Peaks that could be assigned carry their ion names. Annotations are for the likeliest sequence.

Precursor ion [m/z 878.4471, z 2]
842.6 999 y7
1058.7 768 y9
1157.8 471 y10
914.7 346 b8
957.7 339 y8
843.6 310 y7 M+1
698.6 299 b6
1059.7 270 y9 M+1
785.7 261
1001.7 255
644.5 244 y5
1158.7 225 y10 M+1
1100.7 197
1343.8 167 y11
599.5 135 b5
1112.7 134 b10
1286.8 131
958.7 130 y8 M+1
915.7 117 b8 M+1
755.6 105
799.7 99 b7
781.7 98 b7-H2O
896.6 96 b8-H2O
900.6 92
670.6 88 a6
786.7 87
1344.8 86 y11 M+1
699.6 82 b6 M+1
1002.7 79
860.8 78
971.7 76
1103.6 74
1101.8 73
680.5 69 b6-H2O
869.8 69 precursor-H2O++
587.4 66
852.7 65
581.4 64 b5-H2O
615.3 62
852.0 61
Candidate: LGELWVTDPTPD[Carbamidomethyl]SLR
Conf.: unlikely, 35%

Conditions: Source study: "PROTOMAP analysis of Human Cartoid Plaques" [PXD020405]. Sample source (organism): Homo sapiens. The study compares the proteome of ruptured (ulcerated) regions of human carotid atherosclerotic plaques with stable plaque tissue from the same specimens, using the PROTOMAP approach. Protein cleavage by trypsin. The experiment used CID for fragmentation. Fragments were measured at unit resolution, so match them within 0.5 m/z.